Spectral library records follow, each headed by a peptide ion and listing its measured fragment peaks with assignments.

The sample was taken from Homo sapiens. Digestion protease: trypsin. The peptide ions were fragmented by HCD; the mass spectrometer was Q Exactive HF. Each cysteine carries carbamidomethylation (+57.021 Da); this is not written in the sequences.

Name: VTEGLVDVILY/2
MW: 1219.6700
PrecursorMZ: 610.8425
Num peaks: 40
101.5525 62
120.0813 226
136.0759 999 imm. Y
159.0923 93
165.0546 579
173.1291 96 a2
182.0813 945 y1
183.1495 60
187.1082 70 internal-VD-CO
193.1525 58
199.1805 108
201.1235 136 b2
215.1038 80 internal-VD
231.0986 64 internal-TE
235.6817 62
239.0952 107
273.3505 58
285.0103 104
288.1194 76 internal-TEG
295.1654 565 y2
299.0616 130
300.1553 87 internal-EGL
304.2100 65
314.1700 68 internal-VDV
328.1866 263 internal-LVD
355.0703 578
385.2079 85 internal-GLVD
399.0668 60
418.9933 72
482.2614 246 b5-H2O
496.2408 86
500.2721 338 b5
514.2499 108
581.3322 98 b6-H2O
599.3423 77 b6
615.2982 117
714.3676 314 b7
795.4211 82 b8-H2O
827.4525 60
1259.9668 63
Probability: 99%

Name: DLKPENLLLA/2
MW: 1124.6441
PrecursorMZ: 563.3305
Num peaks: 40
129.1024 478
197.1651 71
199.1807 149 internal-LL-CO
201.1236 270 a2
203.1392 913 y2
210.6297 65
227.1027 130 internal-PE
227.1756 120 internal-LL
229.1189 76 b2
341.1454 340 internal-PEN
341.2188 67 internal-NLL
349.1790 92 b6^2
391.7239 80
426.2346 189
437.2036 62
454.2296 533 internal-PENL
469.2412 60 internal-KPEN
470.2971 162
522.2929 70
539.3181 157
550.2867 118
552.2290 62
565.2991 91 b5-H2O
567.3141 286 internal-PENLL
582.3254 343
583.3192 67
583.3825 67
678.3835 68
680.3265 200 b6-NH3
682.3394 67
695.4095 347
697.3522 717 b6
706.3835 59
765.4128 62
782.4402 72 a7
792.4245 136 b7-H2O
793.4119 242 b7-NH3
810.4363 999 b7
906.4999 128 b8-NH3
923.5209 281 b8
Probability: 99%

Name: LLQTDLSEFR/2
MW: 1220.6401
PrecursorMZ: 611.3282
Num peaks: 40
101.0714 349 imm. Q
104.0533 70
110.0717 999
120.0811 360 imm. F
136.0757 248
147.1135 65
155.0813 59
156.0770 80
169.0973 56
171.0764 158
175.1191 182 y1
199.1806 617 a2
200.1397 76
202.0829 59
210.8246 255
215.1392 235
227.1758 66 b2
233.1281 158
242.1494 91 internal-LQ
243.1341 57
261.1230 64
267.1489 56
273.1349 246
300.1298 60
301.1300 176
310.1032 59
319.1404 82
322.1872 265 y2
356.0708 153
389.1819 82
476.2591 61
489.2392 174 y8-H2O^2
538.2618 352 y4
585.2752 70
651.3465 249 y5
766.3722 275 y6
867.4218 406 y7
977.4659 71 y8-H2O
978.4541 203 y8-NH3
995.4838 378 y8
Probability: 99%